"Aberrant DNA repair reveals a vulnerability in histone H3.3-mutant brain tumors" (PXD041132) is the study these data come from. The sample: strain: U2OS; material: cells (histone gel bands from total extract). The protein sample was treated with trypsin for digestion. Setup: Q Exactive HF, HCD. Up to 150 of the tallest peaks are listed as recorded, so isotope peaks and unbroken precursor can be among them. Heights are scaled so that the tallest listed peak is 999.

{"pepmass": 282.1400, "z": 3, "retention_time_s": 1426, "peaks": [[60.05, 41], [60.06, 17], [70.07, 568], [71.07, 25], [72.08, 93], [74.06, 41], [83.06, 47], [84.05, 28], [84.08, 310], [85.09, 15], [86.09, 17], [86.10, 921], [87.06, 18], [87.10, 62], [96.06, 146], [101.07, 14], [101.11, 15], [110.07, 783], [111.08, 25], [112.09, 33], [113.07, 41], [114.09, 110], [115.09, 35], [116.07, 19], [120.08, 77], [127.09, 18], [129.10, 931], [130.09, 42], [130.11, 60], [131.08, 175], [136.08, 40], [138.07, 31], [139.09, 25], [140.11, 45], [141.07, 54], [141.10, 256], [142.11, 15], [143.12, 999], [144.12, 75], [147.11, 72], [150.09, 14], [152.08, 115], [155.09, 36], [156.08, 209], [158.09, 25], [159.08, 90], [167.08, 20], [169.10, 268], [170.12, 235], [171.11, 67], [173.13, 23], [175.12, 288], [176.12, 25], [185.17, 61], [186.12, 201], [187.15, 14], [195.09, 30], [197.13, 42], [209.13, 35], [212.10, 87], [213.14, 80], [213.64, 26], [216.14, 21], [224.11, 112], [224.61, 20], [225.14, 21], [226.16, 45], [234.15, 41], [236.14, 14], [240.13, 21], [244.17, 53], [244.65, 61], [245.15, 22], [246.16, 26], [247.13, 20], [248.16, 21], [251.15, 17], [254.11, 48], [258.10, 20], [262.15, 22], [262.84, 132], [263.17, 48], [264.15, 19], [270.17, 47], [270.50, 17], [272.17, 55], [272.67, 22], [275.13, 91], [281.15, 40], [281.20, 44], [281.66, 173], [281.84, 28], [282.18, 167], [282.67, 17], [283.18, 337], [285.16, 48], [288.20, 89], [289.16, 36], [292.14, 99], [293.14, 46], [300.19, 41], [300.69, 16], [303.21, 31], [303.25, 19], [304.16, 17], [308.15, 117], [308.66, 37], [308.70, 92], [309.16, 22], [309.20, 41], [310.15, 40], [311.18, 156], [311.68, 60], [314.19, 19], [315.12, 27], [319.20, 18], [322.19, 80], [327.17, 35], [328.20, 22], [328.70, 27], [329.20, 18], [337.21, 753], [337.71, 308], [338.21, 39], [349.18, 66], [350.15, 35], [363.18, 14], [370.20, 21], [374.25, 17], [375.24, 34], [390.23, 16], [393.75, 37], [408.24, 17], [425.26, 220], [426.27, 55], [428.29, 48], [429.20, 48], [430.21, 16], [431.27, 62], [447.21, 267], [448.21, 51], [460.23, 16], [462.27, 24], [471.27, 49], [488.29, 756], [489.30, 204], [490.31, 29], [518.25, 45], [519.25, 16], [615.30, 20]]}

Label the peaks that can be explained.
60.05 immonium S, 70.07 immonium P, 71.07 immonium P isotope, 110.07 immonium H, 111.08 immonium H isotope, 131.08 a2, 138.07 y1-H2O, 141.07 b2-H2O, 156.08 y1, 159.08 b2, 212.10 b3-H2O, 224.11 y4++, 224.61 y4++ isotope, 240.13 APA internal, 275.13 y2-H2O, 292.14 PGH internal, 293.14 y2, 308.15 y6++, 308.66 y6++ isotope, 309.16 y6++ 2nd isotope, 327.17 b4, 363.18 APGH internal, 429.20 y4-H2O, 430.21 y4-H2O isotope, 447.21 y4, 448.21 y4 isotope, 460.23 PAPGH internal, 518.25 y5, 519.25 y5 isotope, 615.30 y6

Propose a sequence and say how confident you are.
  ASAPAPGHH | 99%

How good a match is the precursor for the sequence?
Using the theoretical m/z of 282.1402, one obtains an error of -0.7 ppm.

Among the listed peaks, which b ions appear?
b2 and b4.